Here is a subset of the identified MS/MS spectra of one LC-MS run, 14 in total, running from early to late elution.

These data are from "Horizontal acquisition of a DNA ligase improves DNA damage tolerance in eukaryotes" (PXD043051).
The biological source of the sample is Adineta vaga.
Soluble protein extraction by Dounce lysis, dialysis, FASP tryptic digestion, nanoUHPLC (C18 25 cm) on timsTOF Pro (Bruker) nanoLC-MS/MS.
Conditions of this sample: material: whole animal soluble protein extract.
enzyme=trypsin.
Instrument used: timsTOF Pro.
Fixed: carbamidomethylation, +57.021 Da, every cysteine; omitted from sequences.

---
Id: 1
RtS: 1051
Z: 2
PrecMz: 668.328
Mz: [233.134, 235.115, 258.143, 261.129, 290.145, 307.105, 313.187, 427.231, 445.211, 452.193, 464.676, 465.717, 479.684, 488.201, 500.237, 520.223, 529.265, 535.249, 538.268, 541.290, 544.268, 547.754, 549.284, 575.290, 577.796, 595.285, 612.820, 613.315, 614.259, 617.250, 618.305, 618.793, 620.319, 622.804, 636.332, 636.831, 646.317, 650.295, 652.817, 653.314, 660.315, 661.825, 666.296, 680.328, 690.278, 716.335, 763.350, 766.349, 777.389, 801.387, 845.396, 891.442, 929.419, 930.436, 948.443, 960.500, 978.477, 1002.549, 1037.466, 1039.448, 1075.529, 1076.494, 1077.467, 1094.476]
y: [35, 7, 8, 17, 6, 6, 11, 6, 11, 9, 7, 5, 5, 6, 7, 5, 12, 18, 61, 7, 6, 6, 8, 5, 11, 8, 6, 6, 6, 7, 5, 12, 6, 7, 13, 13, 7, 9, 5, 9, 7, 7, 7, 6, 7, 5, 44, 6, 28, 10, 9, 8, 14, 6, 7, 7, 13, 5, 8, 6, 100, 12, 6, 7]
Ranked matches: {"M[Oxidation]IPSKPMCVEK": "99%"}
Modified residues: oxidation on M1
Peaks accounted for:
- 1075.529: y9
- 538.268: y9²⁺
- 763.350: y6
- 233.134: a2
- 535.249: y4
- 261.129: b2
- 636.831: prec-CH4SO²⁺ 13C
- 636.332: prec-CH4SO²⁺
- 978.477: y8
- 529.265: y9-H2O²⁺
- 313.187: int(PSK)
- 445.211: b4
- 891.442: y7
- 258.143: y2-H2O
- 666.296: y5
- 488.201: int(PMCV)

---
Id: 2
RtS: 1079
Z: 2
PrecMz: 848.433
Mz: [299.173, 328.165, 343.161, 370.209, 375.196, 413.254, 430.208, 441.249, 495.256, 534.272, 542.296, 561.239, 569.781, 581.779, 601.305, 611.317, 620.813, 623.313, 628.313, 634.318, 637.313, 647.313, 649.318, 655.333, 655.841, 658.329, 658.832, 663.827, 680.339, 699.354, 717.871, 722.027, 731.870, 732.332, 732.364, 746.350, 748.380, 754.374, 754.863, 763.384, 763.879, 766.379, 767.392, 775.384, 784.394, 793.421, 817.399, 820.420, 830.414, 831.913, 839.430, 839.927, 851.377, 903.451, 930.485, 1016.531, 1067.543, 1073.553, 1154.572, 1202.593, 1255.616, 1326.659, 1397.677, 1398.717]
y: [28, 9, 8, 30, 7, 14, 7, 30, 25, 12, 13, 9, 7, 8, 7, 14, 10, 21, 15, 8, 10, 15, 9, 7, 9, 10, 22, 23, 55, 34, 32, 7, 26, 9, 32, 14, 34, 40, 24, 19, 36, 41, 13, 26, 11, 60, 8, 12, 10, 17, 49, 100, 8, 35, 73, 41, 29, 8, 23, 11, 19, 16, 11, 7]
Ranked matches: {"GIQAATSHHLGQNFSK": "99%"}
Modified residues: none
Peaks accounted for:
- 839.927: prec-NH3²⁺
- 930.485: y8
- 793.421: y7
- 680.339: y6
- 839.430: prec-H2O²⁺
- 766.379: b8
- 1016.531: b10
- 754.374: y14-H2O²⁺
- 903.451: b9
- 699.354: y13²⁺
- 748.380: b8-H2O
- 370.209: b4
- 441.249: b5
- 1067.543: y9
- 299.173: b3
- 731.870: b14²⁺
- 775.384: b15²⁺
- 495.256: y4
- 754.863: y14-NH3²⁺
- 1154.572: y10
- 663.827: y12²⁺
- 623.313: y5
- 1255.616: y11
- 763.384: y14²⁺
- 1326.659: y12
- 628.313: y11²⁺
- 413.254: a5
- 611.317: b7-H2O
- 542.296: b6
- 534.272: y9²⁺
- 1397.677: y13
- 658.329: b13²⁺
- 649.318: b13-H2O²⁺
- 1073.553: b11
- 601.305: b12²⁺

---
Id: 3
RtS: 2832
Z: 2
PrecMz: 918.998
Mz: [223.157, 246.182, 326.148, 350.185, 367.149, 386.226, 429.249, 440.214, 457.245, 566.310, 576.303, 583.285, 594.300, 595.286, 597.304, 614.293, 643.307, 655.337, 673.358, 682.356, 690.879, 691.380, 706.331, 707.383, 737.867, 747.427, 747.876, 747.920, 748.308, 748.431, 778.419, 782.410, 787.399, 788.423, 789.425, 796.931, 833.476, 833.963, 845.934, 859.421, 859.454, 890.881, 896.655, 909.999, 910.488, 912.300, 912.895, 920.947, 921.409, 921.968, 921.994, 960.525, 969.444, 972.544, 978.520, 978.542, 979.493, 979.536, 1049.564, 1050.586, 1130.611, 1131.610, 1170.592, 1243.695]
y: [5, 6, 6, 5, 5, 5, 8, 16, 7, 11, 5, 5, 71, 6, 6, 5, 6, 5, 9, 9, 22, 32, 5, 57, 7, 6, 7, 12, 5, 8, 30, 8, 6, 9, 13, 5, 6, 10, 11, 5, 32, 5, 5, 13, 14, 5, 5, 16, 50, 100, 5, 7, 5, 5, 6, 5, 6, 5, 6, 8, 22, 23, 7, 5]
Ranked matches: {"GNTALHIASLAGQEEVVK": "99%"}
Modified residues: none
Peaks accounted for:
- 594.300: b6
- 707.383: b7
- 859.454: y8
- 691.380: y13²⁺ 13C
- 778.419: b8
- 1131.610: y11 13C
- 1130.611: y11
- 690.879: y13²⁺
- 440.214: b5-NH3
- 910.488: prec-NH3²⁺
- 909.999: prec-H2O²⁺
- 566.310: a6
- 845.934: b17²⁺
- 788.423: y7
- 673.358: b14-H2O²⁺
- 682.356: b14²⁺
- 429.249: a5
- 457.245: b5
- 960.525: b10-H2O
- 737.867: b15-H2O²⁺
- 787.399: b16-H2O²⁺
- 1049.564: b11
- 326.148: b4-H2O
- 747.427: y14²⁺
- 833.476: y16²⁺
- 246.182: y2
- 1243.695: y12
- 972.544: y9
- 978.542: b10

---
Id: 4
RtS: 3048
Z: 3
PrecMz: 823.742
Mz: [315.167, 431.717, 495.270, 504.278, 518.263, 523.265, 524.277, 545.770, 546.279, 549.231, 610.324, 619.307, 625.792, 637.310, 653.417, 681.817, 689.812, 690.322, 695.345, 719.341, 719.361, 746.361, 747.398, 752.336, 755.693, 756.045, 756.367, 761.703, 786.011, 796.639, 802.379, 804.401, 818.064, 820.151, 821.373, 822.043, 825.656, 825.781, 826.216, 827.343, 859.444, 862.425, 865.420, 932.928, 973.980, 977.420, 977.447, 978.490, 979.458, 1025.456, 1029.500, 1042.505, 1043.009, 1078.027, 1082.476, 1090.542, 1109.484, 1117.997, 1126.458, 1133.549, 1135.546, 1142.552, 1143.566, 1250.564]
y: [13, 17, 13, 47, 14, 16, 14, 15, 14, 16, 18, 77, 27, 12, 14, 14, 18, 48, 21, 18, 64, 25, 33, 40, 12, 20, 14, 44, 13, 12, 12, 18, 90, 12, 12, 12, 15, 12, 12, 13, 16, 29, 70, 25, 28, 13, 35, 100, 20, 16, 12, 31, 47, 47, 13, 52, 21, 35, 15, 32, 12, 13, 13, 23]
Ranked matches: {"SVQAHNDLILQCLDDKDESIR": "99%"}
Modified residues: only the fixed ones
Peaks accounted for:
- 978.490: b9
- 818.064: prec-NH3³⁺
- 619.307: y5
- 865.420: b8
- 1090.542: y9
- 1078.027: y18²⁺
- 504.278: y4
- 1043.009: y17²⁺ 13C
- 761.703: y19³⁺
- 752.336: b7
- 977.447: y8
- 747.398: y6
- 1133.549: y19-NH3²⁺
- 1042.505: y17²⁺
- 862.425: y7
- 973.980: y16²⁺
- 625.792: y10²⁺
- 746.361: y12²⁺
- 1250.564: y10
- 804.401: b14²⁺
- 689.812: y11²⁺
- 610.324: b11²⁺
- 431.717: y7²⁺
- 523.265: b5
- 859.444: y14²⁺
- 545.770: y9²⁺
- 681.817: b12-NH3²⁺
- 495.270: a5
- 315.167: b3
- 637.310: b6

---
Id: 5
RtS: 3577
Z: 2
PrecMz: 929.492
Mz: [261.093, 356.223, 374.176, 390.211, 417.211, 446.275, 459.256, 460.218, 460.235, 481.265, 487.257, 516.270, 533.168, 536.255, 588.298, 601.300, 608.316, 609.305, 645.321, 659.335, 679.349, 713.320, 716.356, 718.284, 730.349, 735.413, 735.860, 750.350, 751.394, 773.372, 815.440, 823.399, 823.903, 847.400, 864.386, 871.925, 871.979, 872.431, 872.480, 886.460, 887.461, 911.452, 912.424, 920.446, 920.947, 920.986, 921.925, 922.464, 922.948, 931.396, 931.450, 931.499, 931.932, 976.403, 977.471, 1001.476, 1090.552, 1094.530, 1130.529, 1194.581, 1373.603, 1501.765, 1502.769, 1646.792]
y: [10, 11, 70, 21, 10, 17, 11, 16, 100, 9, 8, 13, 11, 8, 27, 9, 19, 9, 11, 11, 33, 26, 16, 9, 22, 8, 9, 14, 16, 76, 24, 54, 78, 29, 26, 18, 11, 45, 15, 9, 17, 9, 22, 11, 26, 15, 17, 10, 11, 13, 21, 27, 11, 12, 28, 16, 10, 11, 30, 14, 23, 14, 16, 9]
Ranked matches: {"DLKPSNLLLNTNCDLK": "90%"}
Modified residues: only the fixed ones
Peaks accounted for:
- 977.471: y8
- 864.386: y7
- 815.440: y14²⁺
- 1502.769: y13 13C
- 751.394: y13²⁺
- 920.986: prec-NH3²⁺
- 872.480: y15²⁺ 13C
- 750.350: y6
- 1501.765: y13
- 871.979: y15²⁺
- 659.335: y11²⁺
- 1090.552: y9
Likely co-fragmented peptide: FVSTVETDEGIAFANTR (2+, m/z 928.96): y3 390.211, y5 608.316, y6 679.349, y11 1194.581

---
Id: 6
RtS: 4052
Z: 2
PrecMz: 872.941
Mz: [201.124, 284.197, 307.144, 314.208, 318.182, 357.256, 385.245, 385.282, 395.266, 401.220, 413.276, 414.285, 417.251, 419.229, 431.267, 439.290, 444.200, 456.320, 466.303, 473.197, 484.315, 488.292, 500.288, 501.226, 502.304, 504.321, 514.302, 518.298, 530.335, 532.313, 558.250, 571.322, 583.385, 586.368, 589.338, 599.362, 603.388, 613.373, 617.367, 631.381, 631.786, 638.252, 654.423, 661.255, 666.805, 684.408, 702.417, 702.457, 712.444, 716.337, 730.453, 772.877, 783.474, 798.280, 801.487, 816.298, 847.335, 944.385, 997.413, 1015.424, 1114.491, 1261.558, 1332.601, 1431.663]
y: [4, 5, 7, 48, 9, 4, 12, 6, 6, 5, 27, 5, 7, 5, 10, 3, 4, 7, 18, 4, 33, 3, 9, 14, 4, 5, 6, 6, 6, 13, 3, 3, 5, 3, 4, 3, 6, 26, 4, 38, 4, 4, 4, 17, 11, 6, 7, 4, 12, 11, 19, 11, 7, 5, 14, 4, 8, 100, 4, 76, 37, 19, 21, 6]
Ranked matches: {"TVLVAFVAPWCGHCK": "99%"}
Modified residues: only the fixed ones
Peaks accounted for:
- 944.385: y7
- 1015.424: y8
- 314.208: b3
- 631.381: b6
- 1114.491: y9
- 484.315: b5
- 413.276: b4
- 613.373: b6-H2O
- 1332.601: y11
- 730.453: b7
- 1261.558: y10
- 466.303: b5-H2O
- 661.255: y5
- 801.487: b8
- 501.226: y4
- 712.444: b7-H2O
- 772.877: y13²⁺
- 716.337: y12²⁺
- 666.805: y11²⁺
- 431.267: int(LVAF)
- 318.182: int(VAF)
- 847.335: y6
- 783.474: b8-H2O
- 456.320: a5
- 417.251: int(VAFV)
- 307.144: y2
- 1431.663: y12
- 603.388: a6
- 395.266: b4-H2O
- 385.282: a4
- 284.197: int(LVA)
- 798.280: int(PWCGHC)
- 702.457: a7
- 201.124: b2
- 638.252: int(PWCGH)
- 444.200: y3

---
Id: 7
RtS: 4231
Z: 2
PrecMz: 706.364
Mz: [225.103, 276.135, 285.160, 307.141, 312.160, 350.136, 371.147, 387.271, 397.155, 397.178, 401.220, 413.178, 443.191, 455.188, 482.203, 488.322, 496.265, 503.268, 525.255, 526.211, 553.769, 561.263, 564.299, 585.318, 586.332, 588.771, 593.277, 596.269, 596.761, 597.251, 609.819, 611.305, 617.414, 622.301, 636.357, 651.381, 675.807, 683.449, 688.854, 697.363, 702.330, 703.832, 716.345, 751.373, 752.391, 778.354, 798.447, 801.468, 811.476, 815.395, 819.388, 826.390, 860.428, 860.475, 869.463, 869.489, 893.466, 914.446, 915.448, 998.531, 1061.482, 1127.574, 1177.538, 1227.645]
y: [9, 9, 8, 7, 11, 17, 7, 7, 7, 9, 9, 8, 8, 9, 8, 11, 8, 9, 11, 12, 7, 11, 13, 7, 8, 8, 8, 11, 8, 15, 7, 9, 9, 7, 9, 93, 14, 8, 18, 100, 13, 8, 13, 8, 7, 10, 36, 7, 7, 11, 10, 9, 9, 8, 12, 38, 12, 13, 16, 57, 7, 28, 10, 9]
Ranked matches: {"QGVEEAFYTLVR": "99%"}
Modified residues: none
Peaks accounted for:
- 697.363: prec-H2O²⁺
- 651.381: y5
- 998.531: y8
- 869.489: y7
- 798.447: y6
- 1127.574: y9
- 597.251: b6-NH3
- 564.299: y9²⁺
- 526.211: b5-NH3
- 488.322: y4
- 596.269: b6-H2O
- 397.178: b4-NH3
- 285.160: b3
- 387.271: y3

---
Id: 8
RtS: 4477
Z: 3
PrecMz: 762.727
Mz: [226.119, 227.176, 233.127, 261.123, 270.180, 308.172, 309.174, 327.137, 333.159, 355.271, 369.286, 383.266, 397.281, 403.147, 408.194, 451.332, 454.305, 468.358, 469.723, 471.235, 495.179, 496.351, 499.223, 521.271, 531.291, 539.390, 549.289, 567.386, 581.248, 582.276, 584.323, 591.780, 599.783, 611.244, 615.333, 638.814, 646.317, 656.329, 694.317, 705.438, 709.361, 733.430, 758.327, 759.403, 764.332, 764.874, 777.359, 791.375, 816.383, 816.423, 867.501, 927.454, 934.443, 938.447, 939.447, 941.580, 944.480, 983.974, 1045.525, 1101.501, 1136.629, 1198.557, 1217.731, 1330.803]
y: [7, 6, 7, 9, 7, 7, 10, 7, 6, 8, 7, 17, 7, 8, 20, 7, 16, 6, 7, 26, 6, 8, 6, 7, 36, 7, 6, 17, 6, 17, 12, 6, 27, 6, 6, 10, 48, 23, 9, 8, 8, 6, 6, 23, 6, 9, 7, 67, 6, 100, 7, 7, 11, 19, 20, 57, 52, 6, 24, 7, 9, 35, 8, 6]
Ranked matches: {"GLVLLAGTDGENTTQGLDGLGER": "90%"}
Modified residues: none
Peaks accounted for:
- 816.423: y8
- 944.480: y9
- 646.317: y6
- 531.291: y5
- 1045.525: y10
- 759.403: y7
- 567.386: b6
- 383.266: b4
- 403.147: int(TDGE)
- 496.351: b5
- 355.271: a4
- 539.390: a6
- 270.180: b3
- 397.281: int(VLLA)
- 927.454: y9-NH3
- 468.358: a5

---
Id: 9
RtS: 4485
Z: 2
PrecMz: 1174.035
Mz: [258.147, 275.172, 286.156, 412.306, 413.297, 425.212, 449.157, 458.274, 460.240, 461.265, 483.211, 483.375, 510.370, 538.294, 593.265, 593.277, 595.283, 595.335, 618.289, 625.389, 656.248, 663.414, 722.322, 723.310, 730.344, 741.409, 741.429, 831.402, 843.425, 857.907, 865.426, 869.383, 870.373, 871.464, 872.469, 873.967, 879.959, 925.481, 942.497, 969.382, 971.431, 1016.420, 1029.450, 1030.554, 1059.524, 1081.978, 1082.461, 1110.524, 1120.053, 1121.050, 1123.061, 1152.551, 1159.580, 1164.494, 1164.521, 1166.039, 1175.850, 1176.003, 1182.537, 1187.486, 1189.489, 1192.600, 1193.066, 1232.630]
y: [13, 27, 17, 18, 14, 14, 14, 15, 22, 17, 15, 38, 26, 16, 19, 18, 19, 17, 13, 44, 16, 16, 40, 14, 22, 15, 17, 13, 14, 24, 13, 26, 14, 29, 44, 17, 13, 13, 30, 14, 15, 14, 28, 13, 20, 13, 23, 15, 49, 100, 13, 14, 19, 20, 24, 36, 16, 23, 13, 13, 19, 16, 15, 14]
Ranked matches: {"VAILVDDM[Oxidation]ADTCGTFECASQK": "90%"}
Modified residues: oxidation on M8
Peaks accounted for:
- 722.322: y6
- 275.172: y2
- 869.383: y7
- 1059.524: b10
- 593.277: y5
- 1187.486: y10
- 258.147: y2-NH3

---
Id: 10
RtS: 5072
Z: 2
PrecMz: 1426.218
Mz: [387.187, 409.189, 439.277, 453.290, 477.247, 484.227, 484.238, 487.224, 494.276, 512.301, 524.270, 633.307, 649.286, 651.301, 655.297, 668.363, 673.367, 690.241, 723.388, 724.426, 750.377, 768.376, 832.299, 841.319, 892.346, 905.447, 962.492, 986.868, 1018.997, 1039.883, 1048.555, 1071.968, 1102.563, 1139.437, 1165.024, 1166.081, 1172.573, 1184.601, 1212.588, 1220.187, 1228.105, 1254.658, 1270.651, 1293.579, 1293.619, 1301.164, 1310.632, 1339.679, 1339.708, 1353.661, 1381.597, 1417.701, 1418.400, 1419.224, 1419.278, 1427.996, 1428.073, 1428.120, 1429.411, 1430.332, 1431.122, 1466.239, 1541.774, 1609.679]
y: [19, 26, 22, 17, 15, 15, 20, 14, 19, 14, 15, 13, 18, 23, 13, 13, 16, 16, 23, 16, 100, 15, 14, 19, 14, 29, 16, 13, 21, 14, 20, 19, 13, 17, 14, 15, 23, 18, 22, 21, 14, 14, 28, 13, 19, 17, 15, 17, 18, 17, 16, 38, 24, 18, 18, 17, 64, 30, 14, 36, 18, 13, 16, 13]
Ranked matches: {"SSHPIEVPIGHPAEIDEIFDAISYSK": "90%"}
Modified residues: none
Peaks accounted for:
- 750.377: b7
- 1417.701: prec-NH3²⁺
- 1270.651: y23²⁺
- 409.189: b4
- 1172.573: y10
- 651.301: b6
- 484.238: y4
- 387.187: int(DAIS)
- 1184.601: b22²⁺
- 477.247: int(HPIE)
- 1228.105: b23²⁺
- 668.363: y6
- 633.307: b6-H2O
- 655.297: int(PAEIDE)

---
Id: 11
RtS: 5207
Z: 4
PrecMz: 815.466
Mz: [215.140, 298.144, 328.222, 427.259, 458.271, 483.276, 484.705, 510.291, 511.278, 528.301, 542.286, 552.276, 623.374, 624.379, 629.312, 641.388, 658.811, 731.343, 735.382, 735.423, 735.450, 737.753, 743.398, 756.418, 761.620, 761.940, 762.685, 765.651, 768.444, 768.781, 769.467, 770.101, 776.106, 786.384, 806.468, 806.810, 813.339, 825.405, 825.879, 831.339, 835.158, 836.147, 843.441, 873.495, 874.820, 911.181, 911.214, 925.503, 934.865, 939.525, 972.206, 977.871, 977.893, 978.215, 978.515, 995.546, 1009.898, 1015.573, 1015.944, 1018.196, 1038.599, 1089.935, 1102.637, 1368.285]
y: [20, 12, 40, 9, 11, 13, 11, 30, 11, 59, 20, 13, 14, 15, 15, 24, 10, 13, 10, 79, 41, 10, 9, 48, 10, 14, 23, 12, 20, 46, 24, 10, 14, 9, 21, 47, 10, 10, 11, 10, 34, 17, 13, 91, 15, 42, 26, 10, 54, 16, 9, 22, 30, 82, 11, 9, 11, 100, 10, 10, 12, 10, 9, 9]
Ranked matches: {"TLLEALDAVIPPSRPTDKPLRLPLQDVYK": "90%"}
Modified residues: none
Peaks accounted for:
- 1015.573: y27³⁺
- 873.495: y23³⁺
- 528.301: b5
- 934.865: y25³⁺
- 756.418: b7
- 911.181: y24³⁺
- 735.450: y12²⁺
- 328.222: b3
- 835.158: y22³⁺
- 510.291: b5-H2O
- 641.388: b6
- 977.871: y26³⁺
- 215.140: b2
- 623.374: b6-H2O
- 1368.285: b25²⁺

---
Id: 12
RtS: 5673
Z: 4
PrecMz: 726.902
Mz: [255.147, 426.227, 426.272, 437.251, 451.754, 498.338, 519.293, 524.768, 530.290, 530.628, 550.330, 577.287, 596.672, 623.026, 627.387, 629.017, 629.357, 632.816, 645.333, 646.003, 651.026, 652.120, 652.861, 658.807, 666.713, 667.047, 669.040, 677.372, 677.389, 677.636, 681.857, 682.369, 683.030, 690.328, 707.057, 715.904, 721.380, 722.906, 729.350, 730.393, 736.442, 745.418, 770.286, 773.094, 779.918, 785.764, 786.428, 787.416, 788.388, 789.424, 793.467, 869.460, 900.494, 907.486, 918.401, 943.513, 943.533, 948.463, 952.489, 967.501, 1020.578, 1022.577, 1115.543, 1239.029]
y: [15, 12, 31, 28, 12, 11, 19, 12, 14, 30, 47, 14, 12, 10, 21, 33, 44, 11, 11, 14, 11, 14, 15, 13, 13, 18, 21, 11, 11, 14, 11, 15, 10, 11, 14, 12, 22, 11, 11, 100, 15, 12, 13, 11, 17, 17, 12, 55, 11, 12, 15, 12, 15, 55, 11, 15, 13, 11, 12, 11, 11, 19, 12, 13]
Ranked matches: {"SIVHILEDLPSLKPPLDHLCELLPR": "90%"}
Modified residues: only the fixed ones
Peaks accounted for:
- 730.393: y12²⁺
- 907.486: b8
- 787.416: y6
- 550.330: b5
- 629.357: y16³⁺ 13C
- 629.017: y16³⁺
- 426.272: int(PSLK)
- 437.251: b4
- 721.380: y12-H2O²⁺
- 627.387: y5
- 669.040: b18³⁺
- 667.047: y17³⁺ 13C
- 785.764: y20³⁺
- 255.147: y2-NH3
- 900.494: y7
- 666.713: y17³⁺
- 596.672: y15³⁺
- 498.338: y4
- 1020.578: b9
- 681.857: y11²⁺

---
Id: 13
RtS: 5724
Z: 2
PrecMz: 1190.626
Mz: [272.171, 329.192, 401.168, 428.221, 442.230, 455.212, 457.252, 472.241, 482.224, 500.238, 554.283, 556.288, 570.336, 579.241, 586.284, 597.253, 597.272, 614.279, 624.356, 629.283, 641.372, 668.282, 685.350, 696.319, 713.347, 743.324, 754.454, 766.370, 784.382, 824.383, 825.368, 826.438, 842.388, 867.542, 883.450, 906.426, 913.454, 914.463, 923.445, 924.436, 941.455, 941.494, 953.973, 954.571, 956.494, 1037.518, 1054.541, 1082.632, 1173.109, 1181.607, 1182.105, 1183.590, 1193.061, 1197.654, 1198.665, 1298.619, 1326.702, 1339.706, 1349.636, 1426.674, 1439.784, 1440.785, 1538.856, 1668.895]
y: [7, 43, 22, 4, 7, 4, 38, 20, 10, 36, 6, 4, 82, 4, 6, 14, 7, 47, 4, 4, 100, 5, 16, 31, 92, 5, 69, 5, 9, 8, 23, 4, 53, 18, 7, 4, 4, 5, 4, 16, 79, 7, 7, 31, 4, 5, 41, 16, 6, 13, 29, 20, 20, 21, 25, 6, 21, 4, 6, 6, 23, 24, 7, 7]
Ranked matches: {"DGLDVDIEVLDNQSLIALQGPR": "90%", "DGLDVDIEVLNDQSLIALQGPR": "5%"}
These differ by one swap of neighbours.
Modified residues: none
Peaks accounted for, taking the likeliest candidate:
- 641.372: y6
- 570.336: y5
- 754.454: y7
- 329.192: y3
- 457.252: y4
- 500.238: b5
- 954.571: y9
- 1182.105: prec-NH3²⁺
- 401.168: b4
- 472.241: a5
- 867.542: y8
- 1082.632: y10
- 597.253: b6-H2O
- 1181.607: prec-H2O²⁺
- 482.224: b5-H2O
- 442.230: int(VLDN)
- 272.171: y2
- 1426.674: b13
- 1298.619: b12
- 624.356: y6-NH3

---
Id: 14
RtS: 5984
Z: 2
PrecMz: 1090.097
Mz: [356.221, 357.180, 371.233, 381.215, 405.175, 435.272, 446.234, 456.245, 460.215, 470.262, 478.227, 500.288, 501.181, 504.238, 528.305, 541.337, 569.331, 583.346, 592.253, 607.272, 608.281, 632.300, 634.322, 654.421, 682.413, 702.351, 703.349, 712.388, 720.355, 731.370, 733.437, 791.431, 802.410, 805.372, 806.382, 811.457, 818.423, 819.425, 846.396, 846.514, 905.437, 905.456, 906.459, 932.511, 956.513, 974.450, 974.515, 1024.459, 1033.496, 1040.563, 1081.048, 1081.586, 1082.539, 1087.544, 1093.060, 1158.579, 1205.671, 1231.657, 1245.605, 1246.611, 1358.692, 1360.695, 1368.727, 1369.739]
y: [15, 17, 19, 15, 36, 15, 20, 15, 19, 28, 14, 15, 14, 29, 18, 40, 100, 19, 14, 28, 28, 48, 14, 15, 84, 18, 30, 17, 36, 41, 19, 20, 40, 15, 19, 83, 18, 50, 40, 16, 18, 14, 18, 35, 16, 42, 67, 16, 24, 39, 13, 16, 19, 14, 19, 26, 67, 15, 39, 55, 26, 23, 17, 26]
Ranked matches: {"VPTTGIIEYPFDLANIIFR": "99%"}
Modified residues: none
Peaks accounted for:
- 569.331: b6
- 682.413: b7
- 811.457: b8
- 1205.671: y10
- 974.515: b9
- 541.337: a6
- 1040.563: y18²⁺
- 932.511: y16-H2O²⁺
- 470.262: int(PTTGI)
- 1369.739: y11 13C
- 583.346: int(PTTGII)
- 733.437: y6
- 357.180: int(PTTG)
- 1368.727: y11
- 1081.586: prec-NH3²⁺
- 846.514: y7
- 956.513: b9-H2O
- 435.272: y3
- 654.421: a7
- 356.221: int(IIE)
- 456.245: b5
- 381.215: b4-H2O